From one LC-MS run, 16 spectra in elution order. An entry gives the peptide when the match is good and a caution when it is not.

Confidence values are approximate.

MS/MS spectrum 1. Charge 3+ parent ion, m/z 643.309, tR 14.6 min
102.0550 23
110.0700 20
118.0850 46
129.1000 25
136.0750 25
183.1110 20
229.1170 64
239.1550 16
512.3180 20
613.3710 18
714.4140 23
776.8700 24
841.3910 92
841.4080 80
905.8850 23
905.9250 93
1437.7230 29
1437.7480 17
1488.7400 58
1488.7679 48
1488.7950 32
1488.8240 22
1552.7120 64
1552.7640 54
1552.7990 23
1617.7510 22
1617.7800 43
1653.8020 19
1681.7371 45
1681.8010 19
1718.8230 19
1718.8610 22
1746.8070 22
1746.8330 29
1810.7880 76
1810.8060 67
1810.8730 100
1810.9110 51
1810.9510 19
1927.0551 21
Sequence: RELLTTM[+15.9949]GDRFTDEEV (probable)
Modifications: oxidation on M7 | Theoretical neutral mass: 1926.8993 Da | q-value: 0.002
Matched peaks:
y1 118.0850
b4 512.3180
b5 613.3710
b6 714.4140
b12 1437.7230
b13 1552.7640
b13^2+ 776.8700
b14 1681.8010
b14^2+ 841.3910
b15 1810.8060
b15^2+ 905.9250
y2-H2O 229.1170
b13-CH4SO 1488.7400
b14-CH4SO 1617.7800
b15-CH4SO 1746.8330
a14 1653.8020
immonium E 102.0550

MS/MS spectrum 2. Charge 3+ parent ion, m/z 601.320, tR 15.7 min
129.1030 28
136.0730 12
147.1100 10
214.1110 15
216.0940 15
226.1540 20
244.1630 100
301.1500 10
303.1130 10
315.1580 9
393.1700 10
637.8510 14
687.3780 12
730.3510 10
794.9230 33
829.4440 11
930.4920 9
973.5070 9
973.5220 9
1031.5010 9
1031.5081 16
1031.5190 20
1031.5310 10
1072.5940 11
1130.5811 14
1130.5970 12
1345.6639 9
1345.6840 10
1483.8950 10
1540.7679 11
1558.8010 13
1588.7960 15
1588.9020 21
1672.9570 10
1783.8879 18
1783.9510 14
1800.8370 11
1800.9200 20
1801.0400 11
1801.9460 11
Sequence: VNSQVTTVCQALAKDPK (secure)
Modifications: none | Theoretical neutral mass: 1800.9404 Da | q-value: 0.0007 | From protein: Palmitoyl-protein thioesterase 1 (PPT1, P50897) | Residues: 88-104
Matched peaks:
y1 147.1100
y2 244.1630
y9 973.5070
y10 1072.5940
y12^2+ 637.8510
y13^2+ 687.3780
y15 1588.7960
y15^2+ 794.9230
b2 214.1110
b3 301.1500
b7 730.3510
b8 829.4440
b15 1558.8010
y1-H2O 129.1030
y2-H2O 226.1540
b15-H2O 1540.7679
precursor 1801.9460
internal SQ 216.0940
internal CQA 303.1130

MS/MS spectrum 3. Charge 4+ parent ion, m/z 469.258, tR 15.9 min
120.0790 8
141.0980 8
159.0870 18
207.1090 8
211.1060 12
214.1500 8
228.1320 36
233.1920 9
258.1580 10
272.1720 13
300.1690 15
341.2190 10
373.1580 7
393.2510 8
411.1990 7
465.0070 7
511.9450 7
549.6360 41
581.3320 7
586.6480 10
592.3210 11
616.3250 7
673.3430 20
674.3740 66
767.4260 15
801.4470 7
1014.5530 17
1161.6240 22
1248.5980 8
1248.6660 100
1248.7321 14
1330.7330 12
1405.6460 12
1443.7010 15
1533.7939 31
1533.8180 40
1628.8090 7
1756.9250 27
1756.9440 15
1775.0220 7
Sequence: VQLWVSFGRKPMRAAQ (secure)
Modifications: none | Theoretical neutral mass: 1873.0145 Da | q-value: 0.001 | From protein: Sortilin-related receptor (SORL1, Q92673) | Residues: 324-339
Matched peaks:
y6 673.3430
y7 801.4470
y9 1014.5530
y10 1161.6240
y10^2+ 581.3320
y11 1248.6660
y12^2+ 674.3740
y13 1533.8180
y13^2+ 767.4260
y13^3+ 511.9450
y14^3+ 549.6360
y15^3+ 592.3210
b2 228.1320
b3 341.2190
y11-NH3^2+ 616.3250
y12-NH3 1330.7330
y15-H2O 1756.9440
b2-NH3 211.1060
precursor-NH3^4+ 465.0070
internal LW-CO 272.1720
internal LW 300.1690
immonium F 120.0790

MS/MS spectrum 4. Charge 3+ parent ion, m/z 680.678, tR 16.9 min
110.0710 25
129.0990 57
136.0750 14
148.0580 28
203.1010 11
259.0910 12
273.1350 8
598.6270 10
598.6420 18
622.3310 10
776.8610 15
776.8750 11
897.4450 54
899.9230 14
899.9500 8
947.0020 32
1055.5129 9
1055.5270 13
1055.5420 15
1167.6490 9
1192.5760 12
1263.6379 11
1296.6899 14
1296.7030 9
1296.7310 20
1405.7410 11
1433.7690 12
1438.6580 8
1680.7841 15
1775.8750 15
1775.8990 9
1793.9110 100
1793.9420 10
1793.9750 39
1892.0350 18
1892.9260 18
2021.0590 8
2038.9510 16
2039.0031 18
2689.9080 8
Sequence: IKNWIRNIEEHASSDVE (probable)
Modifications: none | Theoretical neutral mass: 2039.0072 Da | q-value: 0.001 | From protein: Ras-related protein Rab-8B (RAB8B, Q92930) | Residues: 99-115
Matched peaks:
y1 148.0580
y15^2+ 899.9230
b9 1167.6490
b10 1296.7030
b11 1433.7690
b15 1793.9110
b15^2+ 897.4450
b16 1892.9260
b16^2+ 947.0020
b15-H2O 1775.8750
internal EE 259.0910
immonium H 110.0710

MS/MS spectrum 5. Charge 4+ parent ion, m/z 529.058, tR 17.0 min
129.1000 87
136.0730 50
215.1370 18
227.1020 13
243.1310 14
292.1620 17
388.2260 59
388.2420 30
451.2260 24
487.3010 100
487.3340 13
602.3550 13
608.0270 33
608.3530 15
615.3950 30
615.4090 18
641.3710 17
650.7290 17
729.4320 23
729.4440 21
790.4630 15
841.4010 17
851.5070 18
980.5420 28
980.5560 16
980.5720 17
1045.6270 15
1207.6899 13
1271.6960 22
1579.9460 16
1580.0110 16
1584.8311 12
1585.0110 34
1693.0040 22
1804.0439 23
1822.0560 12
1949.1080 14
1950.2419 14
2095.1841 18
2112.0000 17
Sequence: YKELIERIPELNKVARAA (secure)
Modifications: none | Theoretical neutral mass: 2112.2055 Da | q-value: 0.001 | From protein: Transferrin receptor protein 1 (TFRC, P02786) | Residues: 573-590
Matched peaks:
y4 388.2260
y5 487.3010
y6 615.3950
y7 729.4320
y14 1579.9460
y14^2+ 790.4630
y15 1693.0040
y16 1822.0560
y16^3+ 608.0270
y17^3+ 650.7290
b2 292.1620
b8 1045.6270
b10 1271.6960
y16-H2O 1804.0439
internal EL-CO 215.1370
internal PE 227.1020
internal EL 243.1310
immonium Y 136.0730
y16^3+ 13C 608.3530

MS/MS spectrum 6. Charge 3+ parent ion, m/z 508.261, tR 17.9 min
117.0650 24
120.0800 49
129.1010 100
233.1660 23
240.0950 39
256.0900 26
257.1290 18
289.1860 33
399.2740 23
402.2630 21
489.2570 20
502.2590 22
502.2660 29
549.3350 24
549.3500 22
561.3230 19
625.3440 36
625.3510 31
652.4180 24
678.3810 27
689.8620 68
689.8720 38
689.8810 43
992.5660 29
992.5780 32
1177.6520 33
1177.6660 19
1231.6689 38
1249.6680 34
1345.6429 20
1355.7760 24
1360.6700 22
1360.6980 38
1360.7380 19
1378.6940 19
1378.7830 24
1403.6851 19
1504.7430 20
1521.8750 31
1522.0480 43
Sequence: GSEQESVKEFLAKA (secure)
Modifications: none | Theoretical neutral mass: 1521.7675 Da | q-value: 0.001 | From protein: cAMP-dependent protein kinase catalytic subunit alpha (PRKACA, P17612) | Residues: 10-23
Matched peaks:
y3 289.1860
y4 402.2630
y5 549.3350
y6 678.3810
y9 992.5780
y10^2+ 561.3230
y11 1249.6680
y11^2+ 625.3440
y12 1378.6940
y12^2+ 689.8620
y13^3+ 489.2570
y11-H2O 1231.6689
y12-H2O 1360.6980
b3-H2O 256.0900
a2 117.0650
precursor-H2O^3+ 502.2590
immonium F 120.0800

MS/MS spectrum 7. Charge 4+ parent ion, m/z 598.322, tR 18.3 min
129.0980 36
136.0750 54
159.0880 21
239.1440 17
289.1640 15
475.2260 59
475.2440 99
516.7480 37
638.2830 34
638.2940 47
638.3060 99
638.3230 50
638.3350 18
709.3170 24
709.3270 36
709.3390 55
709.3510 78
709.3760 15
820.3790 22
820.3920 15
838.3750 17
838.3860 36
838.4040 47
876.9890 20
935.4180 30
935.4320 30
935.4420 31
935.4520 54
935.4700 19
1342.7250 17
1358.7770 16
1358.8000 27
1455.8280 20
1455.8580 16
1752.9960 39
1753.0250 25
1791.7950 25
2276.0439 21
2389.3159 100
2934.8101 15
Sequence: IPKEKFWKISTPPEAYWNR (probable)
Modifications: none | Theoretical neutral mass: 2389.2583 Da | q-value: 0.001 | From protein: N-acetyllactosaminide beta-1,3-N-acetylglucosaminyltransferase 2 (B3GNT2, Q9NY97) | Residues: 43-61
Matched peaks:
y2 289.1640
y3 475.2440
y4 638.3060
y5 709.3390
y6 838.3860
y7 935.4320
y8^2+ 516.7480
b11 1358.7770
b12 1455.8280
b15 1752.9960
b15^2+ 876.9890
y6-H2O 820.3790
immonium Y 136.0750

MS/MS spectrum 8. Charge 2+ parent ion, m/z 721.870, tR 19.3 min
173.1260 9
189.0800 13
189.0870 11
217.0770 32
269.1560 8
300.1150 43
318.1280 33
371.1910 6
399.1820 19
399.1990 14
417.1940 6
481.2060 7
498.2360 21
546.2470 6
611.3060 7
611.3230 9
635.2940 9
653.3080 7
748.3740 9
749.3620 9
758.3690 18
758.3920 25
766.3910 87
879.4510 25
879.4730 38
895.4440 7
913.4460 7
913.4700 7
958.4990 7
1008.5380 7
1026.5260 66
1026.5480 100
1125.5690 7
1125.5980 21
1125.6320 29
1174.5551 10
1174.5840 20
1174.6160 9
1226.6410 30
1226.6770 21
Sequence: SETVFLPREDHL (secure)
Modifications: none | Theoretical neutral mass: 1441.7201 Da | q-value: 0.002 | From protein: HLA class II histocompatibility antigen, DR alpha chain (HLA-DRA, P01903) | Residues: 158-169
Matched peaks:
y2 269.1560
y6 766.3910
y7 879.4730
y8 1026.5260
y9 1125.5980
y10 1226.6410
b2 217.0770
b3 318.1280
b4 417.1940
b10 1174.5840
y6-H2O 748.3740
y6-NH3 749.3620
y8-H2O 1008.5380
b3-H2O 300.1150
b4-H2O 399.1820
b5-H2O 546.2470
b8-NH3 913.4700
a2 189.0870
internal PREDH 635.2940

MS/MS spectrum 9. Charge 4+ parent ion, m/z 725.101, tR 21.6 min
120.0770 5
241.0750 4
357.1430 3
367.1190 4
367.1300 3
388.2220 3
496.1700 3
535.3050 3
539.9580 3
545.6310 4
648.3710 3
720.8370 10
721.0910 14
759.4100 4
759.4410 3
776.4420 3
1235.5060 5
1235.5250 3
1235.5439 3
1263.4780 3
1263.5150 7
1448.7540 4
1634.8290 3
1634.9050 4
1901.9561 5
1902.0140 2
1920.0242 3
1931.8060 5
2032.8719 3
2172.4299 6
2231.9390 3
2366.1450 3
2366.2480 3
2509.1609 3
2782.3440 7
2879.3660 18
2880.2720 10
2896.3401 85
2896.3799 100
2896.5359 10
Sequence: [-17.0265]-QEGSEYWDRETRSARDTAQIFRVN (probable)
Modifications: cyclisation to pyroglutamate on the N-terminus | Theoretical neutral mass: 2896.3488 Da | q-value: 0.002 | From protein: HLA class I histocompatibility antigen, alpha chain E (HLA-E, P13747) | Residues: 75-98
Matched peaks:
y3 388.2220
y4 535.3050
y5 648.3710
y6 776.4420
y14 1634.9050
y14^3+ 545.6310
y16 1920.0242
b2 241.0750
b10 1263.4780
y6-NH3 759.4100
y16-H2O 1902.0140
y19-H2O 2366.1450
b4-H2O 367.1300
b5-H2O 496.1700
b16-H2O 1931.8060
b17-H2O 2032.8719
b19-H2O 2231.9390
a10 1235.5060
precursor-NH3^4+ 720.8370
precursor-NH3^4+ 13C 721.0910

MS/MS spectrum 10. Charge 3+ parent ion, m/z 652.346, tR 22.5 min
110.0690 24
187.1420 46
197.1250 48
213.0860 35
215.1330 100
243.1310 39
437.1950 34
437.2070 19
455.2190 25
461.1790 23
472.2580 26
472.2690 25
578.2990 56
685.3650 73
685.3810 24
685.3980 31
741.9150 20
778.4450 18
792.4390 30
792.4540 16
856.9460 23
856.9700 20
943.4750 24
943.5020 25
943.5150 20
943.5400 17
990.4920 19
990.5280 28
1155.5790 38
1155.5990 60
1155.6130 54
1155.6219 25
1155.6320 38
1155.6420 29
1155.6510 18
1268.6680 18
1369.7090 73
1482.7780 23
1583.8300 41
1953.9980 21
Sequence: ELETITIPDLRGKEGHF (probable)
Modifications: none | Theoretical neutral mass: 1954.0160 Da | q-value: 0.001 | From protein: Phospholipid transfer protein (PLTP, P55058) | Residues: 45-61
Matched peaks:
y8 943.5150
y8^2+ 472.2580
y10 1155.5990
y10^2+ 578.2990
y11 1268.6680
y12 1369.7090
y12^2+ 685.3650
y13 1482.7780
y13^2+ 741.9150
y14 1583.8300
y14^2+ 792.4390
y15^2+ 856.9460
b2 243.1310
b4-H2O 455.2190
a2 215.1330
internal PD 213.0860
immonium H 110.0690

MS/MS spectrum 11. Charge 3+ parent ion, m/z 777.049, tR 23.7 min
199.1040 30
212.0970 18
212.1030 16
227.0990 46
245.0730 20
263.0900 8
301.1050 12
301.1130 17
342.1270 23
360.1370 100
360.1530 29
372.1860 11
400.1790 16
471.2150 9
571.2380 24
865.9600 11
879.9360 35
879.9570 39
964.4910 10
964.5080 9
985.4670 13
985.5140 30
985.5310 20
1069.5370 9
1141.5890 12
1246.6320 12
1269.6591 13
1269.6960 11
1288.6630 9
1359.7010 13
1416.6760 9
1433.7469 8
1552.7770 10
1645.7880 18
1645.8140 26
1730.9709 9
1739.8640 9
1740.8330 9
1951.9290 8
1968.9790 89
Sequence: GAGDVAFVKHSTVFDNLPNPED (probable)
Modifications: none | Theoretical neutral mass: 2328.1022 Da | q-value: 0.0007 | From protein: Serotransferrin (TF, Q29443) | Residues: 221-242
Matched peaks:
y2 263.0900
y3 360.1370
y5 571.2380
b4 301.1130
b5 400.1790
b6 471.2150
b11 1069.5370
b13 1269.6591
b16 1645.7880
b17^2+ 879.9360
b19^2+ 985.5140
y2-H2O 245.0730
y3-H2O 342.1270
b10-H2O 964.5080
b17-H2O 1740.8330
b19-H2O 1951.9290
a5 372.1860
internal PE-CO 199.1040
internal PN 212.1030
internal PE 227.0990

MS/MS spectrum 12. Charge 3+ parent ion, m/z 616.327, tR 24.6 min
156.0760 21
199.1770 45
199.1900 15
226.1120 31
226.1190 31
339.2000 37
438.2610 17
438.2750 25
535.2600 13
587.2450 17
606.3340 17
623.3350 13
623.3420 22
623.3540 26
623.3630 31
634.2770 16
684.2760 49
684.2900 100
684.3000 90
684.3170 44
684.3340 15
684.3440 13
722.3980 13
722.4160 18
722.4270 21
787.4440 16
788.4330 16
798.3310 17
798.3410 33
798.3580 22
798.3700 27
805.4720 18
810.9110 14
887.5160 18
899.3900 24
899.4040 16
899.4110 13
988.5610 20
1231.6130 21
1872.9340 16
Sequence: LIPQLVANVTNPNSTEH (probable)
Modifications: none | Theoretical neutral mass: 1845.9585 Da | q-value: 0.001 | From protein: Importin subunit beta-1 (KPNB1, Q14974) | Residues: 129-145
Matched peaks:
y1 156.0760
y5 587.2450
y6 684.2900
y7 798.3410
y8 899.3900
y15^2+ 810.9110
a2 199.1770
internal IPQ 339.2000
internal PQLV 438.2750
internal PQLVAN 623.3540

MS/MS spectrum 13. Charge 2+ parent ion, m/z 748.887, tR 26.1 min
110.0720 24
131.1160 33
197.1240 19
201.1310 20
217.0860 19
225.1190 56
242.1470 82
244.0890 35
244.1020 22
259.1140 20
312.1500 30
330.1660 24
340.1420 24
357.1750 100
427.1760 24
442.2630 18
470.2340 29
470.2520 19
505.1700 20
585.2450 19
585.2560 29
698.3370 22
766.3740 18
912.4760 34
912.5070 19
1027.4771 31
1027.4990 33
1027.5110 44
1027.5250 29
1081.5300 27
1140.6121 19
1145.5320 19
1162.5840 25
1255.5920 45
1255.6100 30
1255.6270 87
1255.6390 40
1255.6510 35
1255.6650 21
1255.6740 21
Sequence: LQDIDTIIDHASVG (secure)
Modifications: none | Theoretical neutral mass: 1495.7518 Da | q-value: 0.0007 | From protein: Rab3 GTPase-activating protein non-catalytic subunit (RAB3GAP2, Q9H2M9) | Residues: 258-271
Matched peaks:
y5 470.2340
y6 585.2560
y7 698.3370
y9 912.4760
y10 1027.5110
y11 1140.6121
y12 1255.6100
b2 242.1470
b3 357.1750
b4 470.2520
b8 912.5070
b9 1027.5250
b2-NH3 225.1190
b3-NH3 340.1420
a4 442.2630
internal QD 244.0890
internal IDT-H2O 312.1500
internal IDT 330.1660
immonium H 110.0720

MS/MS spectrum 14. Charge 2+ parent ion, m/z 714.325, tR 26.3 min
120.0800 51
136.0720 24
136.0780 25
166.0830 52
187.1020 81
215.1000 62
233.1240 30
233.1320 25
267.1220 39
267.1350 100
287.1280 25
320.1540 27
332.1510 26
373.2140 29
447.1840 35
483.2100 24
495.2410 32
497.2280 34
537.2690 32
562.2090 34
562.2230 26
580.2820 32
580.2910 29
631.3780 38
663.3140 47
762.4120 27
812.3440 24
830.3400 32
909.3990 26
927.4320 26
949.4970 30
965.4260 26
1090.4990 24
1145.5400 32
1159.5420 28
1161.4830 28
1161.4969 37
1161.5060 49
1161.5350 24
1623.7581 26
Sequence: DVGQTVDDPYATF (secure)
Modifications: none | Theoretical neutral mass: 1426.6252 Da | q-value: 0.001 | From protein: Cofilin-1 (CFL1, P23528) | Residues: 59-71
Matched peaks:
y1 166.0830
y2 267.1350
b2 215.1000
b8 830.3400
b9 927.4320
b10 1090.4990
b11 1161.5060
y3-H2O 320.1540
y5-H2O 580.2820
b5-H2O 483.2100
b8-H2O 812.3440
b9-H2O 909.3990
a2 187.1020
internal DPYA 447.1840
immonium F 120.0800
immonium Y 136.0780

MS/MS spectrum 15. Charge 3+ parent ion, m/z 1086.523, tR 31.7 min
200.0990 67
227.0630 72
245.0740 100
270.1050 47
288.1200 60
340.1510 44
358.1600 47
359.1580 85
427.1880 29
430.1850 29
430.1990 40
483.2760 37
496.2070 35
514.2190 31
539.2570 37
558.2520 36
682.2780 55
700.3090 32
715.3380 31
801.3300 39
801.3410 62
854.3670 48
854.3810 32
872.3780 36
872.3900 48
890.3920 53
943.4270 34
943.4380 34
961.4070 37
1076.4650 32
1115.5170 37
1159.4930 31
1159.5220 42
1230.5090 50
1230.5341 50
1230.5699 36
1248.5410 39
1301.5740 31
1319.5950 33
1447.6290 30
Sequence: unassigned

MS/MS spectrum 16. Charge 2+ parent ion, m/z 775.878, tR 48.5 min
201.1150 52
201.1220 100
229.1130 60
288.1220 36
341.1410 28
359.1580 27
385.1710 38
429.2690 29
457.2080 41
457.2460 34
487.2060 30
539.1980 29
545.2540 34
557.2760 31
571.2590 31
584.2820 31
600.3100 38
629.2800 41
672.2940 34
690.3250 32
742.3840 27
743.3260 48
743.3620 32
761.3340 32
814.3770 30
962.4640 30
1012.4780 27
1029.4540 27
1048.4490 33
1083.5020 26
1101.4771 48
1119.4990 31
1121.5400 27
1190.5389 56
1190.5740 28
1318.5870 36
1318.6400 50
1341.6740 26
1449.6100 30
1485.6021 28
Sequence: SPASSGIGSPMASSTIT (favoured)
Matched peaks:
y12 1121.5400
b6 487.2060
b7 600.3100
b15 1318.5870
y13-H2O 1190.5740

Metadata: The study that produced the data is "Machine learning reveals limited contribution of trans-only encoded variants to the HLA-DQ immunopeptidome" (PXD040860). The biological source of the sample is Homo sapiens. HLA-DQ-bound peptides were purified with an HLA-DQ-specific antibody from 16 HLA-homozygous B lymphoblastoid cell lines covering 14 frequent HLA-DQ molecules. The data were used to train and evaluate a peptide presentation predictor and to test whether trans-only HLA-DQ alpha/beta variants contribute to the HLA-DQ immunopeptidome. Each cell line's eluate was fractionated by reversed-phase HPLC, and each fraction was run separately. Sample conditions: run type: fraction series; strain: IHW09060; material: HLA-homozygous B lymphoblastoid cells; medium: RPMI with 15% fetal bovine serum and sodium pyruvate; extract: HLA-DQ-bound peptides (SPVL3 antibody affinity eluate); fraction: RP-HPLC fraction 22. The peptides under study were measured in the absence of a protease digestion step. Acquired on TripleTOF 5600.